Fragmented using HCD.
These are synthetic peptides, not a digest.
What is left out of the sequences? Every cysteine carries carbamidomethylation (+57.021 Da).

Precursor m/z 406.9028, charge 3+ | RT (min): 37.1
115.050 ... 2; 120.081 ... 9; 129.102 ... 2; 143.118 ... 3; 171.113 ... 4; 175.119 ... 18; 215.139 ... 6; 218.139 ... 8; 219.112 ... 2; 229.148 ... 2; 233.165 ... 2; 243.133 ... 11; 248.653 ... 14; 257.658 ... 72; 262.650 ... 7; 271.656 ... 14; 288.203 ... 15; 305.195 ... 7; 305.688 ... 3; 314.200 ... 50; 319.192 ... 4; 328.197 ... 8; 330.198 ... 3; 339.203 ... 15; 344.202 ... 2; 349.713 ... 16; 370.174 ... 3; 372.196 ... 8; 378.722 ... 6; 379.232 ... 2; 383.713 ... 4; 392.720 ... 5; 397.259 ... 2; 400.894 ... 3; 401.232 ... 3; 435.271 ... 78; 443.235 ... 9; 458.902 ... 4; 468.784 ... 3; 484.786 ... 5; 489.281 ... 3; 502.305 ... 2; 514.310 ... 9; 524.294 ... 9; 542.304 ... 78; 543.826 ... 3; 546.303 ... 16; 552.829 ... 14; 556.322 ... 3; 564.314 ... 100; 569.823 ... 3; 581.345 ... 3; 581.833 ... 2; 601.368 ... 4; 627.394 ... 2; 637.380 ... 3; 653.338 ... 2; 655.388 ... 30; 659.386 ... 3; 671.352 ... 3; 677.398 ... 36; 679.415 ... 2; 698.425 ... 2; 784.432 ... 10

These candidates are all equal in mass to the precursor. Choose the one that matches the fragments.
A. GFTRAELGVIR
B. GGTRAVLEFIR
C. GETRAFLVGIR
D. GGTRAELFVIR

B = GGTRAVLEFIR.

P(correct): 99%
Peak identities:
mz,ion
115.050,b2
120.081,Imm-F
143.118,internal-AV-CO
171.113,internal-AV
175.119,y1
215.139,internal-LE-CO
218.139,y3++
243.133,internal-LE
262.650,b6-H2O++
271.656,b6++
288.203,y2
319.192,b7-H2O++
328.197,b7++
330.198,y5-H2O++
339.203,y5++
344.202,a4
372.196,b4
383.713,b8-H2O++
392.720,b8++
401.232,prec-NH3+++
435.271,y3
443.235,b5
502.305,y8++
514.310,a6
524.294,b6-H2O
542.304,b6
543.826,y9-H2O++
546.303,y4-H2O
552.829,y9++
564.314,y4
581.345,y10++
627.394,a7
637.380,b7-H2O
655.388,b7
659.386,y5-H2O
677.398,y5
784.432,b8